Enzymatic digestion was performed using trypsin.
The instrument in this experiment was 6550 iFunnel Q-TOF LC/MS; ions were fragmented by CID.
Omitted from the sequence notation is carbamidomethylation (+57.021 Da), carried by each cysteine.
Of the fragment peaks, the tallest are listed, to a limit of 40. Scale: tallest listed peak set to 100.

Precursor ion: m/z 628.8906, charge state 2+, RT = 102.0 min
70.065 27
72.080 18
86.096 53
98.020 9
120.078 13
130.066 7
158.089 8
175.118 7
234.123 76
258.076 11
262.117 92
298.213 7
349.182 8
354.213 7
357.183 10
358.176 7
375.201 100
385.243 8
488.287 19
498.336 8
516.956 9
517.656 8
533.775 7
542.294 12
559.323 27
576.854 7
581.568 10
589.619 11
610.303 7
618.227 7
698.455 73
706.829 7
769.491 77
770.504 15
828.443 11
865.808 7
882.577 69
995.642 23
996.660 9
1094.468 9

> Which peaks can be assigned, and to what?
{"175.118": "y1 +R", "698.455": "y6", "769.491": "y7 +A", "385.243": "y7 2+", "882.577": "y8 +L", "995.642": "y9 +L", "498.336": "y9 2+", "262.117": "b2 +NF", "375.201": "b3 +L", "488.287": "b4 +L", "559.323": "b5 +A", "358.176": "b3-NH3", "542.294": "b5-NH3", "234.123": "a2", "298.213": "int. LLA", "70.065": "imm. P", "86.096": "imm. L/I", "120.078": "imm. F"}

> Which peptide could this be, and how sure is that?
NFLLAPLLSLR
How sure: very strong, 99%
Other candidates: none in contention

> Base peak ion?
You are looking at b3 at m/z 375.201, which corresponds to the first 3 residues (NFL), charge 1+.

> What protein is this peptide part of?
Alpha-L-arabinofuranosidase B arabinose-binding domain-containing protein (L484_007961, W9QXE7, Morus notabilis), residues 831 to 841.

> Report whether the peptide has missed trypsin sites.
None present.

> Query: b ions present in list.
b2, b3, b4 and b5.